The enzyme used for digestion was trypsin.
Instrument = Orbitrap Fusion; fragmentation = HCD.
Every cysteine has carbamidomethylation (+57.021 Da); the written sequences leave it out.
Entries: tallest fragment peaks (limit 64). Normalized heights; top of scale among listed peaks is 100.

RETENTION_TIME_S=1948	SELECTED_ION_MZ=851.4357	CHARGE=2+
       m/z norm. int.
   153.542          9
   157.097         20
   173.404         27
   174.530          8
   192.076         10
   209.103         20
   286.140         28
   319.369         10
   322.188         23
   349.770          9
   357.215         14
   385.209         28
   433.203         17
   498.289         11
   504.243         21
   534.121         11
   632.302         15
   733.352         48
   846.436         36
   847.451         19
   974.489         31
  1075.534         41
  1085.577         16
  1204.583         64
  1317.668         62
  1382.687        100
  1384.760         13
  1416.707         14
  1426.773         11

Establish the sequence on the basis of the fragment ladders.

The 2+ precursor at m/z 851.4357 corresponds to a neutral mass of 1700.857 Da.

The y series is read from the C-terminus and starts from water plus a proton (19.018):
y? 433.203: +414.185 = an open gap
y? 504.243: +71.040 = A
y? 632.302: +128.059 = Q
y? 733.352: +101.050 = T
y? 846.436: +113.084 = L/I
y? 974.489: +128.053 = Q
y? 1075.534: +101.045 = T
y? 1204.583: +129.049 = E
y? 1317.668: +113.085 = L/I
Delta mass, final y ion to intact peptide (MH+): 384.20 = an open gap

In the b series, reading runs from the N-terminus and begins at a proton (1.007):
b? 157.097: +156.090 = tentatively R, or G + V, order unknown
b? 286.140: +129.043 = E
b? 385.209: +99.069 = V
b? 498.289: +113.080 = L/I

From these steps alone: <156.090>EVLETQLTQA<414.185>. Each L may be isoleucine.

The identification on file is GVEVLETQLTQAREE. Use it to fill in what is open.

GV accounts for the 156.090 gap (calc. 156.090).
REE accounts for the 414.185 gap (calc. 414.186).
Calculated mass 1700.858 Da; observed 1700.857 Da.

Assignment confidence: 99%
Marked peaks: 1204.583 y10 | 1317.668 y11 | 733.352 y6 | 1075.534 y9 | 846.436 y7 | 974.489 y8 | 385.209 b4 | 286.140 b3 | 504.243 y4 | 157.097 b2 | 433.203 y3 | 632.302 y5 | 357.215 a4 | 1416.707 y12 | 498.289 b5